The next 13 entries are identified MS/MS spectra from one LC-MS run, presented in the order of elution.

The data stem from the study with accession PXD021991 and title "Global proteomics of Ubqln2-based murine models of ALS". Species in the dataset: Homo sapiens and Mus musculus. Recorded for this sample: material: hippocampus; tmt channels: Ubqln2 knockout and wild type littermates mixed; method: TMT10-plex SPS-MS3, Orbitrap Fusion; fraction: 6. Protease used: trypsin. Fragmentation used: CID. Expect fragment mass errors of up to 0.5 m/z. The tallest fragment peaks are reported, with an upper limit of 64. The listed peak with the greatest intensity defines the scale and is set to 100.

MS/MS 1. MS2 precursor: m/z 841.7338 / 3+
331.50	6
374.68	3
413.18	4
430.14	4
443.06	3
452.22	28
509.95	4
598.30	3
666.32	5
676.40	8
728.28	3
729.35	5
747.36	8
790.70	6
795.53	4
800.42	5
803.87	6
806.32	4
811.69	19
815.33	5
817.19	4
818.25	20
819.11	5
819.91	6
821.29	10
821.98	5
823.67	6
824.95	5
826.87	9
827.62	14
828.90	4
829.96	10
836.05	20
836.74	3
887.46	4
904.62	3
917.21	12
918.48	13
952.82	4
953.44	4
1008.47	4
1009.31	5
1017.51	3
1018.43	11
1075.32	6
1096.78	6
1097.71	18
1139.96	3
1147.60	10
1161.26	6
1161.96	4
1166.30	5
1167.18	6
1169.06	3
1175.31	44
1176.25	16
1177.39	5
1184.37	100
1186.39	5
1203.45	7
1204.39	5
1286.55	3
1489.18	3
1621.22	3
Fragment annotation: 430.14 -> y3 +VRR; 452.22 -> y8^2+; 803.87 -> y14^2+; 952.82 -> y18^2+; 676.40 -> b4; 747.36 -> b5 +A; 818.25 -> b6 +A; 917.21 -> b7 +V; 1018.43 -> b8 +T; 1075.32 -> b9 +G; 1203.45 -> b10 +Q; 666.32 -> b11^2+ +Q; 918.48 -> b16^2+; 1175.31 -> b20^2+; 413.18 -> y3-NH3; 728.28 -> y6-NH3; 836.05 -> prec-H2O^3+; 819.11 -> b6 isotope; 1204.39 -> b10 isotope
Likeliest peptide: (tmt)-TC(cam)QGAAVTGQQC(cam)EGTGEEVRR
Estimated probability: 0.99
Precursor neutral mass: 2522.180 Da

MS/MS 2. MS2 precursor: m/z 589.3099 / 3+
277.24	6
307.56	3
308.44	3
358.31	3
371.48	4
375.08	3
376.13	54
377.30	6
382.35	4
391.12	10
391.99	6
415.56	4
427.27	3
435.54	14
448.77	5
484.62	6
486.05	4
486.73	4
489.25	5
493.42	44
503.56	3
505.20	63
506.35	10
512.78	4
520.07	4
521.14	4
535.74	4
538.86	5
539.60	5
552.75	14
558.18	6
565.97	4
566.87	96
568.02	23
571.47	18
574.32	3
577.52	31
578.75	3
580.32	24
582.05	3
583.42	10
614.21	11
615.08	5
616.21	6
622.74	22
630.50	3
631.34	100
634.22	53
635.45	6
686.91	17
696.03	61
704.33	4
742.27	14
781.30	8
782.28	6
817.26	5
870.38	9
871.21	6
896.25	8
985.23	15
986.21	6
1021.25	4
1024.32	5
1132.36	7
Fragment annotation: 376.13 -> y1 +K(tmt); 505.20 -> y2 +E; 634.22 -> y3 +E; 781.30 -> y4 +F; 391.12 -> y4^2+; 896.25 -> y5 +D; 448.77 -> y5^2+; 1024.32 -> y6 +Q; 512.78 -> y6^2+; 614.21 -> b3 +(tmt)-QQQ; 742.27 -> b4 +Q; 870.38 -> b5 +Q; 435.54 -> b5^2+; 985.23 -> b6 +D; 493.42 -> b6^2+; 1132.36 -> b7 +F; 566.87 -> b7^2+; 631.34 -> b8^2+ +E; 696.03 -> b9^2+ +E; 616.21 -> y3-H2O; 686.91 -> b9-H2O^2+; 622.74 -> b8-H2O^2+ or b8-NH3^2+; 583.42 -> prec-H2O^3+; 377.30 -> y1 isotope; 506.35 -> y2 isotope; 615.08 -> b3 isotope; 871.21 -> b5 isotope; 986.21 -> b6 isotope
Likeliest peptide: (tmt)-QQQQQDFEEK(tmt)
Estimated probability: 0.99
Precursor neutral mass: 1764.908 Da

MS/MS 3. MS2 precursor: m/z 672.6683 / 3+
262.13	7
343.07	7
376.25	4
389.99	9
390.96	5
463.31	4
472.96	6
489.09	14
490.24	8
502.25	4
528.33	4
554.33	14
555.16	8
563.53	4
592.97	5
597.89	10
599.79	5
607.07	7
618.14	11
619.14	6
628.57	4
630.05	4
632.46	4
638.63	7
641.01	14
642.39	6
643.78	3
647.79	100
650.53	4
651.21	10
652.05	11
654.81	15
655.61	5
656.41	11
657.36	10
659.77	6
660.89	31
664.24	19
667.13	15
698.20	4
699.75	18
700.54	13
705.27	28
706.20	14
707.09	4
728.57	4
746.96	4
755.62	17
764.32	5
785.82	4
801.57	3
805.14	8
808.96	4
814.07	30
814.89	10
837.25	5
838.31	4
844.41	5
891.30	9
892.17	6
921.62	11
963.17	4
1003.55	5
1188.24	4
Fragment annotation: 262.13 -> y2 +SR; 389.99 -> y3 +Q; 489.09 -> y4 +V; 618.14 -> y5 +E; 705.27 -> y6 +S; 891.30 -> y8 +SV; 837.25 -> y15^2+; 343.07 -> b1 +(tmt)-L; 656.41 -> b10^2+; 699.75 -> b11^2+ +S; 764.32 -> b12^2+ +E; 814.07 -> b13^2+ +V; 921.62 -> b15^2+ +QS; 554.33 -> b8-H2O^2+; 597.89 -> b9-H2O^2+; 647.79 -> b10-H2O^2+ or b10-NH3^2+; 619.14 -> y5 isotope; 706.20 -> y6 isotope; 892.17 -> y8 isotope
Likeliest peptide: (tmt)-LPSC(cam)SSTYSVSEVQSR
Estimated probability: 0.90
Precursor neutral mass: 2014.983 Da

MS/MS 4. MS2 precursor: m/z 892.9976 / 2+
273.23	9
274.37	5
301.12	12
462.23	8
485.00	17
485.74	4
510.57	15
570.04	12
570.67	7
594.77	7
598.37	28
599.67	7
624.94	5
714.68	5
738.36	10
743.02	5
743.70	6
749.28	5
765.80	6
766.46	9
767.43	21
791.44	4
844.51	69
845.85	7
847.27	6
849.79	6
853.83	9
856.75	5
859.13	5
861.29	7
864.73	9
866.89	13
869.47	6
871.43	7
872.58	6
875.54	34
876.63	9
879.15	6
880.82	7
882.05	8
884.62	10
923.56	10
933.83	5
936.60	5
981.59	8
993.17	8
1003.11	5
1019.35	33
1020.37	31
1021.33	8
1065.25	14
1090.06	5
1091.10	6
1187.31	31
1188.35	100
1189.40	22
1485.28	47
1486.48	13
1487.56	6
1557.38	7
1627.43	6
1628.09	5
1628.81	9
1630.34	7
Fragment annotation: 462.23 -> y10^2+; 1019.35 -> y11 +P; 510.57 -> y11^2+; 1187.31 -> y13 +PA; 743.02 -> y16^2+ +PSL; 301.12 -> b1 +(tmt)-A; 485.00 -> b3 +PS; 598.37 -> b4 +L; 766.46 -> b6 +PA; 273.23 -> a1; 738.36 -> a6
Likeliest peptide: (tmt)-APSLPAPPPSGAPGSPR
Estimated probability: 0.90
Precursor neutral mass: 1783.981 Da

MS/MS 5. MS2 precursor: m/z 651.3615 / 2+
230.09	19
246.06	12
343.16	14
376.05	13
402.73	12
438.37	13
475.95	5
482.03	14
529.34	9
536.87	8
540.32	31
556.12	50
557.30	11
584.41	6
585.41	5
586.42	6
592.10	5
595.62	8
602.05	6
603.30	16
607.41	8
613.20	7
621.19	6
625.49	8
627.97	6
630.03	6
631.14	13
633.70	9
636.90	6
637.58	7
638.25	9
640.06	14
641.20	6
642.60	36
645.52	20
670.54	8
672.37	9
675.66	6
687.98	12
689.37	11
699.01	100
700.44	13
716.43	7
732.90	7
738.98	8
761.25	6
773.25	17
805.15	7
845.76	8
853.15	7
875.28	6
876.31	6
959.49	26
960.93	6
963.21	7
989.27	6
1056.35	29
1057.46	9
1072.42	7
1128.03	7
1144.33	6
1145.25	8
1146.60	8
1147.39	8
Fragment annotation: 246.06 -> y2 +AR; 603.30 -> y7; 716.43 -> y8 +L; 773.25 -> y9 +G; 959.49 -> y10 +W; 343.16 -> b1 +(tmt)-L; 529.34 -> b2 +W; 586.42 -> b3 +G; 699.01 -> b4 +L; 1056.35 -> b9; 642.60 -> prec-H2O^2+; 1057.46 -> b9 isotope
Likeliest peptide: (tmt)-LWGLGGGGEAR
Estimated probability: 0.99
Precursor neutral mass: 1300.708 Da

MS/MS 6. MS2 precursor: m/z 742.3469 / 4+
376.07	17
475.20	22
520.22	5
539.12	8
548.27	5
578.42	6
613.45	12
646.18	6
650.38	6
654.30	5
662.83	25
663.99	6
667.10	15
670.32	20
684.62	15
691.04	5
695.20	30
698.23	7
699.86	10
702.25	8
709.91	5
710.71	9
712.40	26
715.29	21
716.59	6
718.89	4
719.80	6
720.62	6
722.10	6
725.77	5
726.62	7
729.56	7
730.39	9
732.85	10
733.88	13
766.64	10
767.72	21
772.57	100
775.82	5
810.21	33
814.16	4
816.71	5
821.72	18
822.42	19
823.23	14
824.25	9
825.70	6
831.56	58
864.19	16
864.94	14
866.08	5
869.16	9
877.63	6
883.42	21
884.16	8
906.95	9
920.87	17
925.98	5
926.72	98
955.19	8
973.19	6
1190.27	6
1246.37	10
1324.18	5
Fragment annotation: 475.20 -> y2 +VK(tmt); 702.25 -> y4 +NI; 520.22 -> y7^2+ +EAH; 613.45 -> y9^2+ +AD; 670.32 -> y10^2+ +N; 772.57 -> y12^2+ +GF; 821.72 -> y13^2+ +V; 715.29 -> y17^3+; 810.21 -> y19^3+ +QR; 883.42 -> y21^3+ +GY; 926.72 -> y22^3+ +E; 539.12 -> b4; 667.10 -> b5 +Q; 662.83 -> b10^2+; 712.40 -> b11^2+ +V; 814.16 -> b13^2+ +GF; 906.95 -> b15^2+ +NA; 1246.37 -> b21^2+; 831.56 -> b21^3+; 955.19 -> b16-H2O^2+; 376.07 -> y1 or b3
Likeliest peptide: (ac)-M(ox)EGYQRPC(cam)DEVGFNADEAHNIVK(tmt)
Estimated probability: 0.99
Precursor neutral mass: 2965.358 Da

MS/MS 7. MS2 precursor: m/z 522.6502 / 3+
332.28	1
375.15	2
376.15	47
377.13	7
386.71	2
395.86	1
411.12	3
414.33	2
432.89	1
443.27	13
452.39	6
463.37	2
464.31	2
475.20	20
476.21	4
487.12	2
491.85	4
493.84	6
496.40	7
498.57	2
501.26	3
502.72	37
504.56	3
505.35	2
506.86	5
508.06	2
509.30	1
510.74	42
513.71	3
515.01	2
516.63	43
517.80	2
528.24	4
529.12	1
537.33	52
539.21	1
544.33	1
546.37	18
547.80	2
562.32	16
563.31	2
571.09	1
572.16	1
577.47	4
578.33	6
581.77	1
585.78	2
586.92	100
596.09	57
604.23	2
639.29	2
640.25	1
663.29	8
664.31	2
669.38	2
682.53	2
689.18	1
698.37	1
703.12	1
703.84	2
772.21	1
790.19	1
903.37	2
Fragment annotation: 376.15 -> y1 +K(tmt); 475.20 -> y2 +V; 562.32 -> y3 +S; 663.29 -> y4 +T; 452.39 -> b7^2+; 502.72 -> b8^2+ +T; 546.37 -> b9^2+ +S; 596.09 -> b10^2+ +V; 443.27 -> b7-H2O^2+; 537.33 -> b9-H2O^2+; 586.92 -> b10-H2O^2+; 516.63 -> prec-H2O^3+; 377.13 -> y1 isotope; 476.21 -> y2 isotope; 563.31 -> y3 isotope; 664.31 -> y4 isotope
Likeliest peptide: (tmt)-AAMSVTLTSVK(tmt)
Estimated probability: 0.99
Precursor neutral mass: 1564.929 Da

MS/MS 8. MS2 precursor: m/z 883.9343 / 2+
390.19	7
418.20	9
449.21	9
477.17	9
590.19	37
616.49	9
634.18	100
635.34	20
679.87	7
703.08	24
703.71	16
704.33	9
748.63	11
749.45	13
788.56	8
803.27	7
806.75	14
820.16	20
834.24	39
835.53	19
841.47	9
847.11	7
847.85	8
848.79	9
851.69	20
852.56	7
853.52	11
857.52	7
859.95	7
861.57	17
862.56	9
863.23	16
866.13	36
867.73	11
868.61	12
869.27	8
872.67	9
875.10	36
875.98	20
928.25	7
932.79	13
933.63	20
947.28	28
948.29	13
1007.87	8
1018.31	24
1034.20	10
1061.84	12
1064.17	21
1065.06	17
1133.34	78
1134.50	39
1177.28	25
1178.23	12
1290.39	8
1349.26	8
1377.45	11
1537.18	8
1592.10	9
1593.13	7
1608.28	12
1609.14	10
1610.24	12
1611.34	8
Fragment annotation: 418.20 -> y3 +NER; 634.18 -> y5 +SE; 820.16 -> y7 +AD; 1064.17 -> y9 +ML; 1177.28 -> y10 +L; 1290.39 -> y11 +I; 1377.45 -> y12 +S; 390.19 -> b1 +(tmt)-C(cam); 477.17 -> b2 +S; 590.19 -> b3 +I; 703.08 -> b4 +L; 834.24 -> b5 +M; 947.28 -> b6 +L; 1018.31 -> b7 +A; 1133.34 -> b8 +D; 1349.26 -> b10 +SE; 803.27 -> y7-NH3; 449.21 -> a2; 875.10 -> prec-H2O^2+; 635.34 -> y5 isotope; 948.29 -> b6 isotope; 1065.06 -> y9 isotope; 1134.50 -> b8 isotope; 1178.23 -> y10 isotope
Likeliest peptide: (tmt)-C(cam)SILMLADSENER
Estimated probability: 0.99
Precursor neutral mass: 1765.854 Da

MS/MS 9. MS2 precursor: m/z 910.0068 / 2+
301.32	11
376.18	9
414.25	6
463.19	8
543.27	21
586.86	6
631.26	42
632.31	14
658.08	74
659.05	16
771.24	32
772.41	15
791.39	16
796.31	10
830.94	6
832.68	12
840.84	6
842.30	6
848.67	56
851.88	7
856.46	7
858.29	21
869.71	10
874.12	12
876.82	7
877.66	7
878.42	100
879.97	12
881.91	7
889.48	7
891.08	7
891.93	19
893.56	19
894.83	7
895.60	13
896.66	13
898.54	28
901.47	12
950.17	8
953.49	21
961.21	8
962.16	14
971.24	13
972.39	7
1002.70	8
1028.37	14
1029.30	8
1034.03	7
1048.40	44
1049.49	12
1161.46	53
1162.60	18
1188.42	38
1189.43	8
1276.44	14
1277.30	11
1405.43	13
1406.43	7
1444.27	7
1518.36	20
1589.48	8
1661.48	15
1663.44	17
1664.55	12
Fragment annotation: 376.18 -> y1 +K(tmt); 463.19 -> y2 +S; 631.26 -> y4 +PA; 791.39 -> y5 +C(cam); 961.21 -> y7 +LG; 1048.40 -> y8 +S; 1161.46 -> y9 +I; 1276.44 -> y10 +D; 1405.43 -> y11 +E; 414.25 -> b2 +(tmt)-AI; 543.27 -> b3 +E; 658.08 -> b4 +D; 771.24 -> b5 +I; 858.29 -> b6 +S; 971.24 -> b7 +L; 1028.37 -> b8 +G; 1188.42 -> b9 +C(cam); 632.31 -> y4 isotope; 659.05 -> b4 isotope; 772.41 -> b5 isotope; 972.39 -> b7 isotope; 1029.30 -> b8 isotope; 1049.49 -> y8 isotope; 1162.60 -> y9 isotope; 1189.43 -> b9 isotope; 1277.30 -> y10 isotope; 1406.43 -> y11 isotope
Likeliest peptide: (tmt)-AIEDISLGC(cam)PASK(tmt)
Estimated probability: 0.99
Precursor neutral mass: 1817.999 Da

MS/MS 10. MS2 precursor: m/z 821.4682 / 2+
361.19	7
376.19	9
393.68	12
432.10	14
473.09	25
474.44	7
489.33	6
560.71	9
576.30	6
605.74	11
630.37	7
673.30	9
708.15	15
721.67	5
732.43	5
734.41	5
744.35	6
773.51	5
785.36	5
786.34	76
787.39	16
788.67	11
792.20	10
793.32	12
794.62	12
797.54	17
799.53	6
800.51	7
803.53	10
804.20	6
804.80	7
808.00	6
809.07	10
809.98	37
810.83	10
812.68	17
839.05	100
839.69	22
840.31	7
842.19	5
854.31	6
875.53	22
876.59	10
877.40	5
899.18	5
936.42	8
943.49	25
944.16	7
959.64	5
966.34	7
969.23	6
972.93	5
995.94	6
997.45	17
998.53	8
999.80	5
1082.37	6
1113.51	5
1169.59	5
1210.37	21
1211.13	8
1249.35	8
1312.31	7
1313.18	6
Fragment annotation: 376.19 -> y1 +K(tmt); 473.09 -> y2 +P; 673.30 -> y4 +LS; 1113.51 -> y8; 1210.37 -> y9 +P; 605.74 -> y9^2+; 361.19 -> b1 +(tmt)-M; 432.10 -> b2 +A; 854.31 -> b6; 969.23 -> b7 +D; 1082.37 -> b8 +L; 1169.59 -> b9 +S; 812.68 -> prec-H2O^2+
Likeliest peptide: (tmt)-MAPPIDDLSPK(tmt)
Estimated probability: 0.99
Precursor neutral mass: 1640.922 Da

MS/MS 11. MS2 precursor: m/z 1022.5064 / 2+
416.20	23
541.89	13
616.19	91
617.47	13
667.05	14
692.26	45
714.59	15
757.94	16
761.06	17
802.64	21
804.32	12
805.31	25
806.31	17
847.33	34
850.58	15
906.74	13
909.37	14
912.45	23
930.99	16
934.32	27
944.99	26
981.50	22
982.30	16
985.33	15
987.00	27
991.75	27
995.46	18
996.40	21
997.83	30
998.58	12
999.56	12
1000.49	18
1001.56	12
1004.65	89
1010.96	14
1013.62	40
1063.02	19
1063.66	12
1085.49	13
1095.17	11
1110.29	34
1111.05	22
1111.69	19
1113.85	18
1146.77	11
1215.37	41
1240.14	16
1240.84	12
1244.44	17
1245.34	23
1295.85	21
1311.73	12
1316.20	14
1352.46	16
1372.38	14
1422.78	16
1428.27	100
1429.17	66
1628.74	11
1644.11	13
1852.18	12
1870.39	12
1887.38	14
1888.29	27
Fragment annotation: 616.19 -> y6; 981.50 -> y9 +SYD; 1110.29 -> y10 +E; 1352.46 -> y12 +LE; 1628.74 -> y14 +FE; 416.20 -> b2 +(tmt)-GE; 692.26 -> b4 +FE; 805.31 -> b5 +L; 934.32 -> b6 +E; 1428.27 -> b10; 1013.62 -> prec-H2O^2+; 982.30 -> y9 isotope; 1429.17 -> b10 isotope
Likeliest peptide: (tmt)-GEFELEESYDGGTILR
Estimated probability: 0.99
Precursor neutral mass: 2042.998 Da

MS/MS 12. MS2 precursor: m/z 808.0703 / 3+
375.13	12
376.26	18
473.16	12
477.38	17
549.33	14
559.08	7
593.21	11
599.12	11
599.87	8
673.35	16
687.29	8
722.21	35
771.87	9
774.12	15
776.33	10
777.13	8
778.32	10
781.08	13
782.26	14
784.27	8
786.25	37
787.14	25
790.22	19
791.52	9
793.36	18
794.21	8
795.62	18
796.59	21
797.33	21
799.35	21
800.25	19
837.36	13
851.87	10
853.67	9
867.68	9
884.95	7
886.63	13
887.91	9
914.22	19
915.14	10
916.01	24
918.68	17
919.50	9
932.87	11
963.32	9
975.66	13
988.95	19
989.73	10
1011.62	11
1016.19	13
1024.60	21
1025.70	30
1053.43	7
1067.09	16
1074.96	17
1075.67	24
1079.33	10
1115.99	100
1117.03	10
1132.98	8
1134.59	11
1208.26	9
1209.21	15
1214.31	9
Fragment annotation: 375.13 -> y3 +TVR; 593.21 -> y5 +M(ox)A; 722.21 -> y6 +E; 1079.33 -> y9 +DEL; 1208.26 -> y10 +E; 673.35 -> b5; 786.25 -> b6 +I; 914.22 -> b7 +Q; 988.95 -> b16^2+; 1024.60 -> b17^2+ +A; 1074.96 -> b18^2+ +T; 1115.99 -> b19-H2O^2+ or b19-NH3^2+; 915.14 -> b7 isotope
Likeliest peptide: (tmt)-TSSPAIQNSVEDELEM(ox)ATVR
Estimated probability: 0.90
Precursor neutral mass: 2421.189 Da

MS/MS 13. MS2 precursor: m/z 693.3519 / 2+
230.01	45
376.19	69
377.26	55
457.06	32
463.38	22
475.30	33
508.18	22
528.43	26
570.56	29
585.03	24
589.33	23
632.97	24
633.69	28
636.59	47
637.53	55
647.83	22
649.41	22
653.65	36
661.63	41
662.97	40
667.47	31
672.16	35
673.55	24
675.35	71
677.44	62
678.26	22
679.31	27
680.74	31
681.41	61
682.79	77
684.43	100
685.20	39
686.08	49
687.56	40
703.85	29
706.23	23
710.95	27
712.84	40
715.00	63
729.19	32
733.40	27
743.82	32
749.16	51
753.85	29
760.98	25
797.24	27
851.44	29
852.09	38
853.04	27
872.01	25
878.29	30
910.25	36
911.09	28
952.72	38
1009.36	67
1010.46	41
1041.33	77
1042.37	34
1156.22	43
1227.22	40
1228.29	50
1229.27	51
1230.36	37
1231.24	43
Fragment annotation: 589.33 -> y5; 749.16 -> y6 +C(cam); 878.29 -> y7 +E; 1009.36 -> y8 +M; 508.18 -> b2 +(tmt)-FM; 797.24 -> b4 +EC(cam); 910.25 -> b5 +L; 1041.33 -> b6 +M; 684.43 -> prec-H2O^2+; 1010.46 -> y8 isotope; 1042.37 -> b6 isotope
Likeliest peptide: (tmt)-FMEC(cam)LMIGR
Estimated probability: 0.99
Precursor neutral mass: 1384.689 Da